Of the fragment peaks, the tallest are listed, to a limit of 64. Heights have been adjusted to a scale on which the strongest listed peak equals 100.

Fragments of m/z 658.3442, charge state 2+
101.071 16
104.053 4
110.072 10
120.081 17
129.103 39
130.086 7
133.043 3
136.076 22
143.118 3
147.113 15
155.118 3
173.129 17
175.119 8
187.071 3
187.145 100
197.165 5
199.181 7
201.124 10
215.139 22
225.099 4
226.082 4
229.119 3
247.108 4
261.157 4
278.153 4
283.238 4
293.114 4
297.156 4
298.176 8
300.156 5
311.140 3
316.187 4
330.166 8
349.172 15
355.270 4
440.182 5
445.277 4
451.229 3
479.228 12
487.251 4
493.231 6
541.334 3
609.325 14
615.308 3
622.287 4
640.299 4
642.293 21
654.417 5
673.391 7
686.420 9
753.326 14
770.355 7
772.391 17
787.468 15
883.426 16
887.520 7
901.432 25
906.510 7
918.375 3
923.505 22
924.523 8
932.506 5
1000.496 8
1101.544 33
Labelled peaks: 147.113 is y1 +K, 349.172 is y3 +SD, 609.325 is y5 +FL, 772.391 is y6 +Y, 901.432 is y7 +E, 1000.496 is y8 +V, 1101.544 is y9 +T, 215.139 is b2 +TI, 316.187 is b3 +T, 129.103 is y1-H2O, 130.086 is y1-NH3, 883.426 is y7-H2O, 298.176 is b3-H2O, 187.145 is a2, 173.129 is internal TV-CO, 201.124 is internal TV, 229.119 is internal VE, 293.114 is internal EY, 311.140 is internal YF, 330.166 is internal TVE, 440.182 is internal EYF, 493.231 is internal TVEY, 120.081 is Imm-F, 136.076 is Imm-Y
Candidates:
- TITVEYFLSDK [0.99]
Formula: C61H94N12O20
Theoretical neutral mass: 1314.6707 Da
Mass error: +2.4 ppm
Matched intensity: 61%
Backbone bonds with an ion: 7 of 10
Stretches of unproven order: T1-I2, F7-L8, S9-D10
Another precursor seems to contribute: KIIADIYDKDAADSIIIQYGGSMK (4+, m/z 657.85): 278.153 is y2, 355.270 is b3, 479.228 is y5, 541.334 is b5, 642.293 is y6, 654.417 is b6, 770.355 is y7, 932.506 is b8

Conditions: The sample: organism: Treponema phagedenis; material: cell pellet. The protease used was trypsin. MS/MS acquired on Q Exactive.